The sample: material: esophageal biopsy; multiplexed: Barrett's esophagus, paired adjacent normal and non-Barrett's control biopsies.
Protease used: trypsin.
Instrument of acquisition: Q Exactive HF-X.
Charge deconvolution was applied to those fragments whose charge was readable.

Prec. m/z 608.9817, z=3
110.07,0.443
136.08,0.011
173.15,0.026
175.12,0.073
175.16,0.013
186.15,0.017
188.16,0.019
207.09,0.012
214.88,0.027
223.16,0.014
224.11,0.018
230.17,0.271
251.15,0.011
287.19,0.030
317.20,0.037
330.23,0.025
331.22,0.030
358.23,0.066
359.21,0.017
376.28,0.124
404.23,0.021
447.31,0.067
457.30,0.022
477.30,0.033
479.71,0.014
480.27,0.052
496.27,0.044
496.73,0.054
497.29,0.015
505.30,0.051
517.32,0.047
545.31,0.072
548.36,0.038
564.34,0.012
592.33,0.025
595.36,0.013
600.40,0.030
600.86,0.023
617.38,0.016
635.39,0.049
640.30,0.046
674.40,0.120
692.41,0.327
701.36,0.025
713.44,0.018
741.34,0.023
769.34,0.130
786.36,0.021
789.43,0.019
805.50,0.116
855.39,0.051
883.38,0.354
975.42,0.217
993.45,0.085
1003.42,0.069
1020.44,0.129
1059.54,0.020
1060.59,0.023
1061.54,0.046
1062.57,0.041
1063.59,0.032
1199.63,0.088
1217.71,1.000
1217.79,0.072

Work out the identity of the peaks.
  376.28 y1 +K(tmt)
  447.31 y2 +A
  548.36 y3 +T
  635.39 y4 +S
  692.41 y5 +G
  805.50 y6 +L
  317.20 b1 +(tmt)-S
  480.27 b2 +Y
  640.30 b3 +C(cam)
  769.34 b4 +E
  883.38 b5 +N
  1020.44 b6 +H
  617.38 y4-H2O
  674.40 y5-H2O
  1003.42 b6-NH3
  741.34 a4
  855.39 a5
  223.16 int(HL-CO)
  251.15 int(HL)
  110.07 H immonium
  136.08 Y immonium
  230.17 tag ion

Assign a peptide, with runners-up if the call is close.
1) (tmt)-SYC(cam)ENHLGSTAK(tmt)	0.99

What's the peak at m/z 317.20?
m/z 317.20 corresponds to b1, i.e. the first residue (S), charge 1+.